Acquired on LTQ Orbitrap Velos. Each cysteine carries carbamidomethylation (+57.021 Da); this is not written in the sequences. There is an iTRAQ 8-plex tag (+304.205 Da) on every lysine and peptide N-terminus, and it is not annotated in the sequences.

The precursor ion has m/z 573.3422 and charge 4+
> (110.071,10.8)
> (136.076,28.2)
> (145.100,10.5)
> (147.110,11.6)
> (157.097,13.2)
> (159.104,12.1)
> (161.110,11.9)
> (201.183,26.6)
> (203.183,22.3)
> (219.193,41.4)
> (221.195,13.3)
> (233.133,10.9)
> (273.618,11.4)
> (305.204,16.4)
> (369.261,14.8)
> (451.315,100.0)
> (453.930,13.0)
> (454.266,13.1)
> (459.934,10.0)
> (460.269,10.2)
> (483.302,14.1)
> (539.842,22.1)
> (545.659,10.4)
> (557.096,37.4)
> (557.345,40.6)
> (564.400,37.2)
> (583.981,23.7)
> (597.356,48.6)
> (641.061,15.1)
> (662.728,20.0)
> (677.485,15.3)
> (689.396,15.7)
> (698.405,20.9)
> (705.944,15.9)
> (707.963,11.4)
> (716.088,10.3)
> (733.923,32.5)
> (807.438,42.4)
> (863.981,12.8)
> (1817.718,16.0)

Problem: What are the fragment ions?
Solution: 451.315 [y1], 564.400 [y2], 677.485 [y3], 483.302 [b3++], 539.842 [b4++], 597.356 [b5++], 698.405 [b7++], 733.923 [b8++], 807.438 [b9++], 863.981 [b10++], 689.396 [b7-H2O++], 557.345 [precursor-CH4SO++++]

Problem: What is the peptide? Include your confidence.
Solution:
1. NNKIDTTAM[+15.9949]ILK (confidence 99%)

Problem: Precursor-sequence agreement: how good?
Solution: Computed m/z 573.3446, giving -4.2 ppm error.

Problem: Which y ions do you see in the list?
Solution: y1, y2 and y3.

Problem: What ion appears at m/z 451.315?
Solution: Peak m/z 451.315 -> y1: the last residue (K), charge 1+.

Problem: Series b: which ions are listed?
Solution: b3, b4, b5, b7, b8, b9 and b10.